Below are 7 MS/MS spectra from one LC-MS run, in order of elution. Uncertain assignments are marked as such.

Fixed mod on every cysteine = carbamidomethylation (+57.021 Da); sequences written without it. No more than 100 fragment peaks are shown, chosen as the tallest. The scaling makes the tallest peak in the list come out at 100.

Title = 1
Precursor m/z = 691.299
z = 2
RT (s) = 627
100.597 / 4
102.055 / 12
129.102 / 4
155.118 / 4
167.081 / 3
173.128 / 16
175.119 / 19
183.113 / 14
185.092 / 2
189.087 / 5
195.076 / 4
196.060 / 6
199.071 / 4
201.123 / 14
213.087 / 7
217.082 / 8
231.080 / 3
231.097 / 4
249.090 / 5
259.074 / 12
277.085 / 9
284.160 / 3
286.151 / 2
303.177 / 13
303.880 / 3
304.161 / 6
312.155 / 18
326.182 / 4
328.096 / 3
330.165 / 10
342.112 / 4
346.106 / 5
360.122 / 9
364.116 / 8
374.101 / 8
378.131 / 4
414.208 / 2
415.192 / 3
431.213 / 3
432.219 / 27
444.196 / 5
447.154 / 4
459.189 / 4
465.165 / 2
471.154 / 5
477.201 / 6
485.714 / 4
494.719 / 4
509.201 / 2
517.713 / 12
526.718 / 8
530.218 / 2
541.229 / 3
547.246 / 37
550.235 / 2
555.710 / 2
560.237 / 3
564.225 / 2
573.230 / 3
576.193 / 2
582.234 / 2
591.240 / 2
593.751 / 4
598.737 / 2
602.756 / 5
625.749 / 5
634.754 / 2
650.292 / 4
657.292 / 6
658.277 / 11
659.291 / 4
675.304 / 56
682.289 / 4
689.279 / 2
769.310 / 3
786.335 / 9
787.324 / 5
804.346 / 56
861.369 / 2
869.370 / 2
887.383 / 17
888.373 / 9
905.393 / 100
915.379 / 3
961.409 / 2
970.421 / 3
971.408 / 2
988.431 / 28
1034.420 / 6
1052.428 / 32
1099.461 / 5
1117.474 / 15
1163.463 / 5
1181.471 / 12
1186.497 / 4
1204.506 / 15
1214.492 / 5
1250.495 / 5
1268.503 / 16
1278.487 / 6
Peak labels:
175.119,y1 +R
303.177,y2 +Q
432.219,y3 +Q[+0.9840]
547.246,y4 +D
675.304,y5 +Q
804.346,y6 +E
905.393,y7 +T
1052.428,y8 +M[+15.9949]
526.718,y8++
1181.471,y9 +E
591.240,y9++
1268.503,y10 +S
634.754,y10++
201.123,b2 +LS
330.165,b3 +E
477.201,b4 +M[+15.9949]
286.151,y2-NH3
414.208,y3-H2O
415.192,y3-NH3
530.218,y4-NH3
657.292,y5-H2O
658.277,y5-NH3
786.335,y6-H2O
787.324,y6-NH3
887.383,y7-H2O
888.373,y7-NH3
444.196,y7-H2O++
988.431,y8-CH4SO
1034.420,y8-H2O
494.719,y8-CH4SO++
517.713,y8-H2O++
1117.474,y9-CH4SO
1163.463,y9-H2O
582.234,y9-H2O++
1204.506,y10-CH4SO
1250.495,y10-H2O
602.756,y10-CH4SO++
625.749,y10-H2O++
183.113,b2-H2O
312.155,b3-H2O
459.189,b4-H2O
560.237,b5-H2O
689.279,b6-H2O
173.128,a2
682.289,p-H2O++
189.087,int SE-CO
199.071,int SE-H2O
213.087,int TE-H2O
217.082,int SE
231.080,int M[+15.9949]T-H2O
231.097,int TE
249.090,int M[+15.9949]T
259.074,int EM[+15.9949]-H2O
277.085,int EM[+15.9949]
346.106,int SEM[+15.9949]-H2O
360.122,int EM[+15.9949]T-H2O
364.116,int SEM[+15.9949]
378.131,int EM[+15.9949]T
465.165,int SEM[+15.9949]T
102.055,imm E
Peptide: LSEM[+15.9949]TEQDQ[+0.9840]QR
Match confidence: 0.55
Lower-ranked matches: LSEM[+15.9949]TEQDQQ[+0.9840]R [0.40]
Too few site-determining ions to place the modification firmly.
Protein match: Creatine kinase S-type, mitochondrial (CKMT2, P17540)
Protein positions: 210-220
Measured neutral mass: 1380.583 Da

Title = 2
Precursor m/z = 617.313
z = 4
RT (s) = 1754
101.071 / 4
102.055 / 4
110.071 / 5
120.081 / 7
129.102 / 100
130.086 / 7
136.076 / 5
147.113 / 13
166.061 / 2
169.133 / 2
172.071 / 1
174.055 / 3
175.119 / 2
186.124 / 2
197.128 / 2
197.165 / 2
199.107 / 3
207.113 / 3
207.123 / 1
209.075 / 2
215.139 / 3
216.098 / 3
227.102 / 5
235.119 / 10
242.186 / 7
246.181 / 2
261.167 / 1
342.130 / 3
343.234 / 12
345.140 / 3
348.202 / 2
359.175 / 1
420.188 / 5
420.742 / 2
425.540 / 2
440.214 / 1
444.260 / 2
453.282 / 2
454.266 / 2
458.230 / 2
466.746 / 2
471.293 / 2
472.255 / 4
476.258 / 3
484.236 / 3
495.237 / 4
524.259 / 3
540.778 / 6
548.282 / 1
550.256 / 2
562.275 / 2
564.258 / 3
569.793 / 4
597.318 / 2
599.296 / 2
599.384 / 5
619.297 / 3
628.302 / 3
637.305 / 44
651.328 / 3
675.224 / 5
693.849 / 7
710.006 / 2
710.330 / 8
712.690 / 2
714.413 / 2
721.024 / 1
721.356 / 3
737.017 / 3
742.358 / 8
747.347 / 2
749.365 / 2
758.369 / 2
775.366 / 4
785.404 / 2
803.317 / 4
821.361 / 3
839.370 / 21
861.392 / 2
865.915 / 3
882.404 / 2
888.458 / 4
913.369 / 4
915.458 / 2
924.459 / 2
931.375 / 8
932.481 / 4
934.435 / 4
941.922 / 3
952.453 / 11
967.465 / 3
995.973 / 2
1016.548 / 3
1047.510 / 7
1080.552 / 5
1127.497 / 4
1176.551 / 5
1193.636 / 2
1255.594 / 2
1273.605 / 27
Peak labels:
147.113,y1 +K
246.181,y2 +V
343.234,y3 +P
471.293,y4 +Q
599.384,y5 +K
714.413,y6 +D
932.481,y7 +W[+31.9898]
466.746,y7++
1047.510,y8 +D
524.259,y8++
1176.551,y9 +E
1273.605,y10 +P
637.305,y10++
693.849,y11++ +L
758.369,y12++ +E
865.915,y14++ +SQ
995.973,y16++ +LM[+15.9949]
710.006,y17+++ +H
742.358,y18+++ +P
242.186,b2 +IK
476.258,b8++
1080.552,b9 +E
540.778,b9++
1193.636,b10 +L
597.318,b10++
934.435,b15++
129.102,y1-H2O
130.086,y1-NH3
453.282,y4-H2O
454.266,y4-NH3
915.458,y7-NH3
458.230,y7-NH3++
1255.594,y10-H2O
628.302,y10-H2O++
749.365,y12-H2O++
1016.548,b9-CH4SO
342.130,int PED
345.140,int SQE
348.202,int PHL
495.237,int PHLM[+15.9949]
675.224,int PEDW[+31.9898]D
710.330,int PHLM[+15.9949]SQ
803.317,int PEDW[+31.9898]DK
101.071,imm Q
102.055,imm E
110.071,imm H
Peptide: IKPHLM[+15.9949]SQELPEDW[+31.9898]DKQPVK
Match confidence: 0.90
Calculated mass: 2465.2261 Da
Protein match: Protein disulfide-isomerase (P4HB, P07237)
Protein positions: 351-370
Measured neutral mass: 2465.223 Da
Residues the ladder does not order: I1-K2, L5-M6, S7-Q8

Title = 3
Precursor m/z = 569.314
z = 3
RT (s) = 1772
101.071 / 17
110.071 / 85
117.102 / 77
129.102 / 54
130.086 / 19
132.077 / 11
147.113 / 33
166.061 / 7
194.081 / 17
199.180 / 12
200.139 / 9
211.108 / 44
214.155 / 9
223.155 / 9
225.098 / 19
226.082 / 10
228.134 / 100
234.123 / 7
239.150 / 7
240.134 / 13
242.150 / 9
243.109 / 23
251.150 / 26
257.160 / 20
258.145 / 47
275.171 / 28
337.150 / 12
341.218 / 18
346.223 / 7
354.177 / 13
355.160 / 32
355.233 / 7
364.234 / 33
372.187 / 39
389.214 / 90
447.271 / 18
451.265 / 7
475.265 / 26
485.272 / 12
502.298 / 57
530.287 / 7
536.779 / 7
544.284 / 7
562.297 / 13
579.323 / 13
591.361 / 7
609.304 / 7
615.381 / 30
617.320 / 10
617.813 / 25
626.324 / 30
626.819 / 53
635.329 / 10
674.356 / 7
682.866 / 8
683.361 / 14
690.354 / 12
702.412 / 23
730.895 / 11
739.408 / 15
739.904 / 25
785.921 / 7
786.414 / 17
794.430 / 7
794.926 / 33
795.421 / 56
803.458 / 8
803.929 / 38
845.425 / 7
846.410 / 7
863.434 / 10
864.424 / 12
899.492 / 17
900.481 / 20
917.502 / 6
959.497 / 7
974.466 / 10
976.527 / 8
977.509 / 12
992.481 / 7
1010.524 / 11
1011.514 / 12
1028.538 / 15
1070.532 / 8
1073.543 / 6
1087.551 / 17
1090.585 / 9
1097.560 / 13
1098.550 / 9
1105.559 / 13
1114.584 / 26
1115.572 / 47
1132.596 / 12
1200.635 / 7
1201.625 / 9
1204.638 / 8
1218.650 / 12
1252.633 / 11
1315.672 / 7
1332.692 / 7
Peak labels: -
Peptide: unknown
Measured neutral mass: 1704.920 Da

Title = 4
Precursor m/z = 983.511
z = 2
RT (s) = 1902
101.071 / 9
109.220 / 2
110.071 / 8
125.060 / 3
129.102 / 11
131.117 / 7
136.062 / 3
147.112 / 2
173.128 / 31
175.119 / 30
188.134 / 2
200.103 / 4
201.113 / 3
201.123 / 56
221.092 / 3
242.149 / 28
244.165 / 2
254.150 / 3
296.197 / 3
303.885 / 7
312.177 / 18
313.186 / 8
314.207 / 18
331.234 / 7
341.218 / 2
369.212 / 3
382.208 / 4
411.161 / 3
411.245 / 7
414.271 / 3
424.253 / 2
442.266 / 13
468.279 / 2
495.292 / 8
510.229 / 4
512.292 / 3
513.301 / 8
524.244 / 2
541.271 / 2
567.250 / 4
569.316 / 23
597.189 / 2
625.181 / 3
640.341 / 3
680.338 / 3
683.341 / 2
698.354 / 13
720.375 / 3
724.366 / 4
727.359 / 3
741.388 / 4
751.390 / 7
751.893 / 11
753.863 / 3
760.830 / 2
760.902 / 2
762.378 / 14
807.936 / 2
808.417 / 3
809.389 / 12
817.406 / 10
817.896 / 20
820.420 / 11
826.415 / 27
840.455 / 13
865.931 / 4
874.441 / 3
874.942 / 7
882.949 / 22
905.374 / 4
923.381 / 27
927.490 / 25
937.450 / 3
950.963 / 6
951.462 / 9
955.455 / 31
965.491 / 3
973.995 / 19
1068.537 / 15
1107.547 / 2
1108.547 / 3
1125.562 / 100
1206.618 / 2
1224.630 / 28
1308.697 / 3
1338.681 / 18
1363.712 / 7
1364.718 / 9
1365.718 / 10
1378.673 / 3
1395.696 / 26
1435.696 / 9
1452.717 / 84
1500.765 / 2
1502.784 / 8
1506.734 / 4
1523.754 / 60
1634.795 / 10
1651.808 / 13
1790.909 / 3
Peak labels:
175.119,y1 +R
312.177,y2 +H
411.245,y3 +V
512.292,y4 +T
569.316,y5 +G
698.354,y6 +E
826.415,y7 +Q
955.455,y8 +E
1068.537,y9 +L
1125.562,y10 +G
1224.630,y11 +V
1338.681,y12 +N
1395.696,y13 +G
1452.717,y14 +G
1523.754,y15 +A
762.378,y15++
1651.808,y16 +Q
882.949,y17++ +L
201.123,b2 +TV
314.207,b3 +L
442.266,b4 +Q
513.301,b5 +A
741.388,b8 +GGN
840.455,b9 +V
1790.909,b18
680.338,y6-H2O
809.389,y7-NH3
937.450,y8-H2O
1107.547,y10-H2O
1108.547,y10-NH3
1206.618,y11-H2O
1506.734,y15-NH3
753.863,y15-NH3++
1634.795,y16-NH3
817.406,y16-H2O++
817.896,y16-NH3++
874.441,y17-NH3++
296.197,b3-H2O
424.253,b4-H2O
495.292,b5-H2O
724.366,b8-NH3
173.128,a2
414.271,a4
973.995,p-H2O++
200.103,int QA
242.149,int LQ
313.186,int LQA
341.218,int VLQ
101.071,imm Q
110.071,imm H
874.942,y17-NH3++ iso1
Peptide: TVLQAGGNVGLEQEGTVHR isolated at M+1
Match confidence: 0.99
Calculated mass: 1964.0076 Da
Protein match: Obscurin (OBSCN, Q5VST9)
Protein positions: 2417-2435
Measured neutral mass: 1965.007 Da (M+1 peak)
Residues the ladder does not order: T1-V2

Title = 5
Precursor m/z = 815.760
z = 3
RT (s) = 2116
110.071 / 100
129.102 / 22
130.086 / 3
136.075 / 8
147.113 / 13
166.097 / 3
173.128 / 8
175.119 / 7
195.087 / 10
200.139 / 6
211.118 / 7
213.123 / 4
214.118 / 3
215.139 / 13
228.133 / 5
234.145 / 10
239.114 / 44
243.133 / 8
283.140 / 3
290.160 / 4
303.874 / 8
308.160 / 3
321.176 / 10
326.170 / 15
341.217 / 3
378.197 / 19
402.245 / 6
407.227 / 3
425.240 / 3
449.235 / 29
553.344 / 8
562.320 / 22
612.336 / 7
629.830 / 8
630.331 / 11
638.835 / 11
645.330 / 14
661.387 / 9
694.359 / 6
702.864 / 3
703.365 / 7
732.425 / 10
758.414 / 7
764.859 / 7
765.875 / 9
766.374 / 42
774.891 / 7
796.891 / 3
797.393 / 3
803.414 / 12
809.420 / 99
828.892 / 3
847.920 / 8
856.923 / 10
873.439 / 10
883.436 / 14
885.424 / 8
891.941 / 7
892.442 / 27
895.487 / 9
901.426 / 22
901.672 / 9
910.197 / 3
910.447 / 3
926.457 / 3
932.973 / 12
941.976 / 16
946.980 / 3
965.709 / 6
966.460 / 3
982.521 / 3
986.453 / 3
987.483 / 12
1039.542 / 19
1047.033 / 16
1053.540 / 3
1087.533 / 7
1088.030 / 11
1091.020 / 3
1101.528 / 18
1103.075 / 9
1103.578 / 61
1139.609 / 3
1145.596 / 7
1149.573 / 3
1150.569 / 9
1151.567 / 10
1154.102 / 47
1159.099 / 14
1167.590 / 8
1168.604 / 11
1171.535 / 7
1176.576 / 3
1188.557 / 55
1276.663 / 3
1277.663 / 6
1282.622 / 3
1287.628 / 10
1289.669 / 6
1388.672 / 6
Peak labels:
147.113,y1 +K
234.145,y2 +S
321.176,y3 +S
378.197,y4 +G
449.235,y5 +A
562.320,y6 +I
661.387,y7 +V
732.425,y8 +A
895.487,y9 +Y
982.521,y10 +S
1039.542,y11 +G
1167.590,y12 +Q
1282.622,y13 +D
1103.075,y22++
239.114,b2 +HT
1276.663,b12
638.835,b12++
702.864,b13++ +Q
774.891,b15++ +GS
891.941,b17++ +YA
129.102,y1-H2O
130.086,y1-NH3
1150.569,y12-NH3
629.830,b12-H2O++
766.374,b15-NH3++
883.436,b17-NH3++
1053.540,b21-NH3++
211.118,a2
809.420,p-NH3+++
215.139,int TL
341.217,int VIAG
110.071,imm H
136.075,imm Y
630.331,b12-H2O++ iso1
703.365,b13++ iso1
892.442,b17++ iso1
1103.578,y22++ iso1
1151.567,y12-NH3 iso1
1277.663,b12 iso1
Peptide: HTLTVREVGPADQGSYAVIAGSSK isolated at M+2
Match confidence: 0.99
Calculated mass: 2442.2503 Da
Protein match: Myosin-binding protein C, cardiac-type (MYBPC3, Q14896)
Protein positions: 64-87
Measured neutral mass: 2444.258 Da (M+2 peak)
Residues the ladder does not order: H1-T2, L3-A11

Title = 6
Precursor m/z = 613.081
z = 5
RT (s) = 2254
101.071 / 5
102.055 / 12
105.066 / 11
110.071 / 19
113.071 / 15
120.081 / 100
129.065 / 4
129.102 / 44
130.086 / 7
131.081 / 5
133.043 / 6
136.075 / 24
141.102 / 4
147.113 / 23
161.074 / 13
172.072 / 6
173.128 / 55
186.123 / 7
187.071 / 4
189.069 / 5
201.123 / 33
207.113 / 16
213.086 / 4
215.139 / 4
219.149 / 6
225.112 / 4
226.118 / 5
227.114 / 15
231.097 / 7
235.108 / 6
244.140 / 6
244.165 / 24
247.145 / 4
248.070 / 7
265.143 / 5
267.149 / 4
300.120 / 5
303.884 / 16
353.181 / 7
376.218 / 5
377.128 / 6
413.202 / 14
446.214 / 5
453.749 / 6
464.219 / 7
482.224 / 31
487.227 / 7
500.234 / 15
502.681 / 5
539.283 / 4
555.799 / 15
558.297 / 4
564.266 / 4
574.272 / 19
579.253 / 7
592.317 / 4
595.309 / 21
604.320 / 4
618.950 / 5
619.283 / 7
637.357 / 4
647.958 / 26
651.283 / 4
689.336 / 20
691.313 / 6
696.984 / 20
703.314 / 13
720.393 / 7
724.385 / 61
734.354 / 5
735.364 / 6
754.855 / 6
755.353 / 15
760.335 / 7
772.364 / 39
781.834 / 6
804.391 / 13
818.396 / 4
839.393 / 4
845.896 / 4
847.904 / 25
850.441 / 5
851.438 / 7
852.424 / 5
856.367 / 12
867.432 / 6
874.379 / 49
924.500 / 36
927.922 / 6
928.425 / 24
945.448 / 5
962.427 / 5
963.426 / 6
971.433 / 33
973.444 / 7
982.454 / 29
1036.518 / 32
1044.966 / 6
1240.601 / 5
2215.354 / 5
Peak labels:
147.113,y1 +K
376.218,y3 +TQ
539.283,y4 +Y
226.118,y5+++ +H
464.219,y7++ +HN
1240.601,y10 +EAL
689.336,y11++ +H
754.855,y12++ +M
804.391,y13++ +V
847.904,y14++ +S
927.922,y15++ +C
618.950,y15+++
971.433,y16++ +S
647.958,y16+++
1044.966,y17++ +F
696.984,y17+++
244.140,b2 +SR
446.214,b3 +W[+15.9949]
574.272,b4 +Q
703.314,b5 +E
760.335,b6 +G
874.379,b7 +N
973.444,b8 +V
487.227,b8++
129.102,y1-H2O
130.086,y1-NH3
772.364,y6-H2O
839.393,y14-NH3++
962.427,y16-H2O++
227.114,b2-NH3
856.367,b7-H2O
945.448,a8
172.072,int GN
187.071,int EG
207.113,int FS-CO
219.149,int VF-CO
235.108,int FS
247.145,int VF
248.070,int SC
101.071,imm Q
102.055,imm E
110.071,imm H
120.081,imm F
133.043,imm C(cam)
136.075,imm Y
619.283,y15+++ iso1
Peptide: SRW[+15.9949]QEGNVFSCSVMHEALHNHYTQK
Match confidence: 0.90
Calculated mass: 3060.3719 Da
Protein match: Immunoglobulin heavy constant gamma 4 (IGHG4, P01861)
Protein positions: 295-319
Measured neutral mass: 3060.369 Da
Residues the ladder does not order: S1-R2, E16-L18, H19-N20, T23-Q24

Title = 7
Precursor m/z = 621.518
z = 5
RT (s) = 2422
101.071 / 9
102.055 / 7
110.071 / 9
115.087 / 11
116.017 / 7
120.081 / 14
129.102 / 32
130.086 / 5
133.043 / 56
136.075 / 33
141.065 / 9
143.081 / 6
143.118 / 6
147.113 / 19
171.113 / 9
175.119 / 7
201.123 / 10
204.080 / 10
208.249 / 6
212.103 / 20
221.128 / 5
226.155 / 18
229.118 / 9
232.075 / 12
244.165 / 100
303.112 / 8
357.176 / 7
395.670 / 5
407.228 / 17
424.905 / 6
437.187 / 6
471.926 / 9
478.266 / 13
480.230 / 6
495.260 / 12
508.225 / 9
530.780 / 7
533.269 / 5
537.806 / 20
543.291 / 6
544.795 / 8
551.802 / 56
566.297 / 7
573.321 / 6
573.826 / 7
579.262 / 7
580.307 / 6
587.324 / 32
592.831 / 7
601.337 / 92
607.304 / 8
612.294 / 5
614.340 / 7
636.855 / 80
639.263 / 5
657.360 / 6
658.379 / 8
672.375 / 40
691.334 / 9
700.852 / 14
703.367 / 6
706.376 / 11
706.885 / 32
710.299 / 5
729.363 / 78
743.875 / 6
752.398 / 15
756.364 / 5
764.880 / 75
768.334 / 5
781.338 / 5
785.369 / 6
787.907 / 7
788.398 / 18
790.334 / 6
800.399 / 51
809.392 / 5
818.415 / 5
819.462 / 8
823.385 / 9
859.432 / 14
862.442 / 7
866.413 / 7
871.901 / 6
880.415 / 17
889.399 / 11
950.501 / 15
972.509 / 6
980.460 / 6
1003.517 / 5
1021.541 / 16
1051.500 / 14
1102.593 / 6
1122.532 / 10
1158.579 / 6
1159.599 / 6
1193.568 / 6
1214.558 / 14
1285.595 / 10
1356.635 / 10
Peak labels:
147.113,y1 +K
244.165,y2 +P
407.228,y3 +Y
478.266,y4 +A
607.304,y5 +E
706.376,y6 +V
819.462,y7 +I
950.501,y8 +M
1021.541,y9 +A
700.852,y13++
729.363,y14++ +G
764.880,y15++ +A
800.399,y16++ +A
880.415,y17++ +C
495.260,b9++
1102.593,b10 +L
551.802,b10++
601.337,b11++ +V
636.855,b12++ +A
424.905,b12+++
672.375,b13++ +A
787.907,b15++ +CA
129.102,y1-H2O
130.086,y1-NH3
226.155,y2-H2O
756.364,y15-NH3++
871.901,y17-NH3++
543.291,b10-NH3++
743.875,b14-NH3++
115.087,int AA-CO
143.081,int AA
143.118,int GL-CO
171.113,int GL
201.123,int VE-CO
204.080,int AC-CO
229.118,int VE
232.075,int AC
303.112,int AAC
101.071,imm Q
102.055,imm E
110.071,imm H
133.043,imm C(cam)
136.075,imm Y
Peptide: LRKEGGQYGLVAACAAGGQGHAMIVEAYPK isolated at M+1
Match confidence: 0.99
Calculated mass: 3101.5539 Da
Protein match: Trifunctional enzyme subunit beta, mitochondrial (HADHB, P55084)
Protein positions: 445-474
Measured neutral mass: 3102.554 Da (M+1 peak)
Residues the ladder does not order: L1-G9, G18-H21

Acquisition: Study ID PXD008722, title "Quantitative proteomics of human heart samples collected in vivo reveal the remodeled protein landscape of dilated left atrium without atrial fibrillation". This one is from Homo sapiens. For digestion, trypsin was used. Peptides were fragmented with HCD and the spectra were recorded on Q Exactive.